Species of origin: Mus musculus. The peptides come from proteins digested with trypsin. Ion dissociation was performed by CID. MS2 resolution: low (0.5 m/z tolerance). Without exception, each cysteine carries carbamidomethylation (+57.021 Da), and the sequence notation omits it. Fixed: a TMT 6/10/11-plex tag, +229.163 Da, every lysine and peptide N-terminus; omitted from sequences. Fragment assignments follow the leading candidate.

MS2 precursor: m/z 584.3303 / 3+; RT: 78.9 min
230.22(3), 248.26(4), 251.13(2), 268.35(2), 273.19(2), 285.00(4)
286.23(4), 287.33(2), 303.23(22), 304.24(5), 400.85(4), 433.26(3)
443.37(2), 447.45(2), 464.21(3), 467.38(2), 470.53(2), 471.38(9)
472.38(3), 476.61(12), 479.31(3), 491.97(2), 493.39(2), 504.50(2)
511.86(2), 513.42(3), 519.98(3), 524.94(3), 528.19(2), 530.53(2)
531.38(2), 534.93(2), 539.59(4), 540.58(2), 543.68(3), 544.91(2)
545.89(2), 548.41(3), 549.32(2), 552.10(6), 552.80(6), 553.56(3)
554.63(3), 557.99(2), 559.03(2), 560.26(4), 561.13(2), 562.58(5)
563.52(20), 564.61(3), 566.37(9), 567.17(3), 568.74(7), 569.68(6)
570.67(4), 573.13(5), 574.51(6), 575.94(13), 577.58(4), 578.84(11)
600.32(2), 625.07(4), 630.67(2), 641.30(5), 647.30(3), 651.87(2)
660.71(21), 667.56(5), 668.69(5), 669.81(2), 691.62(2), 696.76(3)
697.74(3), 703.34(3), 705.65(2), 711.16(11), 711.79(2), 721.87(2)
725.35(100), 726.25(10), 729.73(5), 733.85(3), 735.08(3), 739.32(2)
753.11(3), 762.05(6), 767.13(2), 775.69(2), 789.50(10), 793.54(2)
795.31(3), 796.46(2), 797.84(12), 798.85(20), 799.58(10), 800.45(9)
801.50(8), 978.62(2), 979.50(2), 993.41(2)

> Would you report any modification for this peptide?
No, none.

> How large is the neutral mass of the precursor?
1749.969 Da, the result of (m/z minus 1.00728) times 3.

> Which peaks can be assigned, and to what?
303.23 (y(2)), 443.37 (a(3)), 471.38 (b(3)), 472.38 (b(3) isotope), 476.61 (b(7) 2+), 660.71 (b(11) 2+), 667.56 (b(5)), 703.34 (y(6)), 725.35 (b(12) 2+)

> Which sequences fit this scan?
- AGLPVQRPEAAEQR - 0.99

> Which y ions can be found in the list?
y2 and y6.

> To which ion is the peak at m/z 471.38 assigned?
Ion: b(3). m/z: 471.38. Corresponds to the first 3 residues (AGL), charge 1+.